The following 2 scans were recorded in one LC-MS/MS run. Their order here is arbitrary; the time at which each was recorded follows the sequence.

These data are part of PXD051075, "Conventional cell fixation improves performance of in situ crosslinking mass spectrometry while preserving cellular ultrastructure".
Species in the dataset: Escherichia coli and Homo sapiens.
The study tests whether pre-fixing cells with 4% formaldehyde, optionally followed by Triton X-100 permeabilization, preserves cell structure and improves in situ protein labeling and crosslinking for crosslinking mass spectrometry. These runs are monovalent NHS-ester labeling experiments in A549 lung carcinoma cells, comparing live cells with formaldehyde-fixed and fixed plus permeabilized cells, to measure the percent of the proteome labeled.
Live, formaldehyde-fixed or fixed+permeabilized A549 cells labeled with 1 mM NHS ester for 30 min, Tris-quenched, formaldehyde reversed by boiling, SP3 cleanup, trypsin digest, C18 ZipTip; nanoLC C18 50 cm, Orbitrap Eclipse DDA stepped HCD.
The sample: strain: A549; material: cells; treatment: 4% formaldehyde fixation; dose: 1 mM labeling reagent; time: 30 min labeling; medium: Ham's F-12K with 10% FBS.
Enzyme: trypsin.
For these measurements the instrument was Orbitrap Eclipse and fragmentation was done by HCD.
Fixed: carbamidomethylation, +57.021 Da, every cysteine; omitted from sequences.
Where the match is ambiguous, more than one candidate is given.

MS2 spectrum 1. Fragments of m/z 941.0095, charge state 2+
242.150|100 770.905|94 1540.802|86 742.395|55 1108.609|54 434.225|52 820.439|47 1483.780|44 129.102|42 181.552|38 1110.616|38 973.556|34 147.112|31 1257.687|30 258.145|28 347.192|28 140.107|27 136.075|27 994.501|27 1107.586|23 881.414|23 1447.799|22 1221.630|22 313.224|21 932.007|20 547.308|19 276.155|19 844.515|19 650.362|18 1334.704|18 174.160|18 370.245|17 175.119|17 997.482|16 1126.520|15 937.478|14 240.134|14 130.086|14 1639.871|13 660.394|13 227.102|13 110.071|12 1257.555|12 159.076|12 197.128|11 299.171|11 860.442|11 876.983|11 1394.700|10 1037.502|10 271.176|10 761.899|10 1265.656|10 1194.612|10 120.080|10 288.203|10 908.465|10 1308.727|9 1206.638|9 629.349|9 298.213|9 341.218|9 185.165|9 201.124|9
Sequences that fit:
1. AGLVGPEFHEK[+56.0262]LLSAEK | strong
Ion assignments:
m/z 110.071: imm H
m/z 120.080: imm F
m/z 129.102: y(1)-H2O
m/z 130.086: y(1)-NH3
m/z 147.112: y(1)
m/z 159.076: internal-SA
m/z 201.124: internal-LS
m/z 227.102: internal-PE
m/z 242.150: b(3)
m/z 258.145: y(2)-H2O
m/z 276.155: y(2)
m/z 298.213: internal-K[+56.0262]L
m/z 313.224: a(4)
m/z 341.218: b(4)
m/z 347.192: y(3)
m/z 434.225: y(4)
m/z 547.308: y(5)
m/z 629.349: y(10)(2+)
m/z 660.394: y(6)
m/z 742.395: y(12)(2+)
m/z 761.899: y(13)-H2O(2+)
m/z 770.905: y(13)(2+)
m/z 820.439: y(14)(2+)
m/z 844.515: y(7)
m/z 876.983: y(15)(2+)
m/z 908.465: b(9)
m/z 932.007: precursor-H2O(2+)
m/z 973.556: y(8)
m/z 1037.502: b(10)
m/z 1110.616: y(9)
m/z 1221.630: b(11)
m/z 1257.687: y(10)
m/z 1334.704: b(12)
m/z 1447.799: b(13)
m/z 1483.780: y(12)
m/z 1540.802: y(13)
m/z 1639.871: y(14)
RT (min): 111.4

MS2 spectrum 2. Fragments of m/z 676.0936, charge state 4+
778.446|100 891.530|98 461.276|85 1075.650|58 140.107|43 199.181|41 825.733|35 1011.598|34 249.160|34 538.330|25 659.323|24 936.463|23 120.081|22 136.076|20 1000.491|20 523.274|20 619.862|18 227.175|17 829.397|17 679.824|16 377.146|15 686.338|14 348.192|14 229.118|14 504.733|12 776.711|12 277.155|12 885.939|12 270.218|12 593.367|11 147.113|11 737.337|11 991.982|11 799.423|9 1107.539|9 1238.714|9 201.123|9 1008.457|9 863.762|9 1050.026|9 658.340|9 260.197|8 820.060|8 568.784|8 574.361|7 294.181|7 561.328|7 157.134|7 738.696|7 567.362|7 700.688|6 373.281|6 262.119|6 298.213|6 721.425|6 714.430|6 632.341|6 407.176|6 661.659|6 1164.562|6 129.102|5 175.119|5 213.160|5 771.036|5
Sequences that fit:
1. LLFNDVQTLK[+56.0262]DGRHPQGEQMYR | strong
Ion assignments:
m/z 120.081: imm F
m/z 136.076: imm Y
m/z 175.119: y(1)
m/z 199.181: a(2)
m/z 227.175: b(2)
m/z 377.146: internal-FND
m/z 504.733: y(8)(2+)
m/z 679.824: y(11)(2+)
m/z 737.337: y(12)(2+)
m/z 738.696: y(18)(3+)
m/z 776.711: y(19)(3+)
m/z 825.733: y(20)(3+)
m/z 829.397: y(13)(2+)
m/z 885.939: y(14)(2+)
m/z 936.463: y(15)(2+)
m/z 991.982: y(16)-NH3(2+)
m/z 1000.491: y(16)(2+)
m/z 1008.457: y(8)
m/z 1050.026: y(17)(2+)
m/z 1107.539: y(18)(2+)
m/z 1164.562: y(19)(2+)
RT (min): 114.5